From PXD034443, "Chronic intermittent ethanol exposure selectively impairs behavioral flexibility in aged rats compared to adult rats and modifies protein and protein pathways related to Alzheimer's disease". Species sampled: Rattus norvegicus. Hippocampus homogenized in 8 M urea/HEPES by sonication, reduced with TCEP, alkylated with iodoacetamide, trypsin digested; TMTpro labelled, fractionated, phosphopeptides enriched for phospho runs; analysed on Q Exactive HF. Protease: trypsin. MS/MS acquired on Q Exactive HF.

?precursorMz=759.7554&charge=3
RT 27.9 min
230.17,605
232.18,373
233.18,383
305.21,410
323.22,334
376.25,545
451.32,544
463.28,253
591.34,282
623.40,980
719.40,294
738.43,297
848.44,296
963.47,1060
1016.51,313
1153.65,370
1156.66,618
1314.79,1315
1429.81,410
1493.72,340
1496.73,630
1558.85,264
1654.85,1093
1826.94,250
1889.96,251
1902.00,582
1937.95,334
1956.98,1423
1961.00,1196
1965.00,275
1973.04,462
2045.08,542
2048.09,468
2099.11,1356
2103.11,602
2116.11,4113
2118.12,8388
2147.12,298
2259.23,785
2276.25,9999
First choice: [+304.2071]-ASQQEDSGK[+304.2071]DATK[+304.2071] (confidence 0.99)
PTMs: a TMTpro tag on the N-terminus, a TMTpro tag on K9 and a TMTpro tag on K13
Formula: C77[13C]21H164N20[15N]6O34
Theoretical neutral mass: 2276.2430 Da
Share of listed intensity explained: 20%
Neutral mass: 2276.244 Da
Residues whose order the peaks leave open: S7-K9, A11-T12
Fragment matches:
230.17,605 (?)
232.18,373 (?)
233.18,383 (?)
305.21,410 (cleaved tag)
323.22,334 (?)
376.25,545 (b1)
451.32,544 (y1)
463.28,253 (b2)
591.34,282 (b3)
623.40,980 (y3)
719.40,294 (b4)
738.43,297 (y4)
848.44,296 (b5)
963.47,1060 (b6)
1016.51,313 (?)
1153.65,370 (?)
1156.66,618 (?)
1314.79,1315 (y7)
1429.81,410 (y8)
1493.72,340 (?)
1496.73,630 (?)
1558.85,264 (y9)
1654.85,1093 (b10)
1826.94,250 (b12)
1889.96,251 (?)
1902.00,582 (y12)
1937.95,334 (?)
1956.98,1423 (?)
1961.00,1196 (?)
1965.00,275 (?)
1973.04,462 (?)
2045.08,542 (?)
2048.09,468 (?)
2099.11,1356 (?)
2103.11,602 (?)
2116.11,4113 (?)
2118.12,8388 (?)
2147.12,298 (?)
2259.23,785 (?)
2276.25,9999 (?)